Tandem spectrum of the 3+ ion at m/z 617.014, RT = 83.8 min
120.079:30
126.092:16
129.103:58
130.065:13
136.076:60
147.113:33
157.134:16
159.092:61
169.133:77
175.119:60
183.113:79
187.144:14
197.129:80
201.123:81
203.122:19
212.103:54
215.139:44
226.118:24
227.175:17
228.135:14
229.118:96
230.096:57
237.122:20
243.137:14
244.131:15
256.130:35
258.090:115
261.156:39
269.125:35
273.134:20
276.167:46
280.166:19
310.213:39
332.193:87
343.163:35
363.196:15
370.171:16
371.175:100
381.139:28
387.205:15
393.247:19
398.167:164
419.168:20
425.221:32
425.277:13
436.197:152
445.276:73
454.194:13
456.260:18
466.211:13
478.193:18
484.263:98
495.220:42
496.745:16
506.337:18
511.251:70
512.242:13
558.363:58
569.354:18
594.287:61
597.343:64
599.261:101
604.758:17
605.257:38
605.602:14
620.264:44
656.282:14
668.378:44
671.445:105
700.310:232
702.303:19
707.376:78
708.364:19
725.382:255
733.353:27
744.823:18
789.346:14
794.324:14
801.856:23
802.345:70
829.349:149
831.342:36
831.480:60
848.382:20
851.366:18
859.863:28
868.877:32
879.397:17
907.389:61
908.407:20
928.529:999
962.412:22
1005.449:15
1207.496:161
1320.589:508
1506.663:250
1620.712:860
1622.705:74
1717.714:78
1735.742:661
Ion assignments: 129.10 (y1-H2O), 147.11 (y1), 187.14 (a2), 197.13 (b2-H2O), 215.14 (b2), 244.13 (y2-NH3), 261.16 (y2), 269.13 (internal-PNG), 310.21 (b3-H2O), 332.19 (y3), 371.18 (internal-PC(cam)L), 387.21 (internal-C(cam)LL), 398.17 (internal-PNGE), 425.28 (b4), 445.28 (y4), 456.26 (y8-NH3++), 484.26 (internal-PC(cam)LL), 495.22 (internal-PNGEP), 558.36 (y5), 594.29 (internal-PNGEPV), 597.34 (internal-PC(cam)LLL), 668.38 (internal-PC(cam)LLLA), 671.45 (y6), 707.38 (b7-H2O), 708.36 (b7-NH3), 725.38 (b7), 831.48 (y7), 928.53 (y8)
Interpretation: LTLPNGEPVPC(cam)LLLANK
Estimated confidence: 99%
Could also be: none
Elemental formula: C83H141N21O24S | Calculated monoisotopic mass: 1848.0179 Da | Bonds covered: 11 of 16 | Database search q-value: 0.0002 | From protein: Ras-related protein Rab-7L1 (RAB29, O14966) | Residues: 110-126 | Measured neutral mass: 1848.020 Da | Stretches of unproven order: L1-T2, L3-P4, N5-E7, P8-V9

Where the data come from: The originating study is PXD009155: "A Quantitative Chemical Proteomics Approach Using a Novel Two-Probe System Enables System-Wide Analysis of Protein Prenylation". Organisms in this study: Homo sapiens and Mus musculus. Cells labelled with YnF/YnGG; lysates clicked to AzRB capture reagent, NeutrAvidin enrichment, on-bead reduction, alkylation and trypsin digestion, stage-tip cleanup; whole proteome by chloroform-methanol precipitation and in-solution digestion; LC-MS/MS on Q Exactive. Proteolytic enzyme: trypsin. Spectra were acquired on Q Exactive.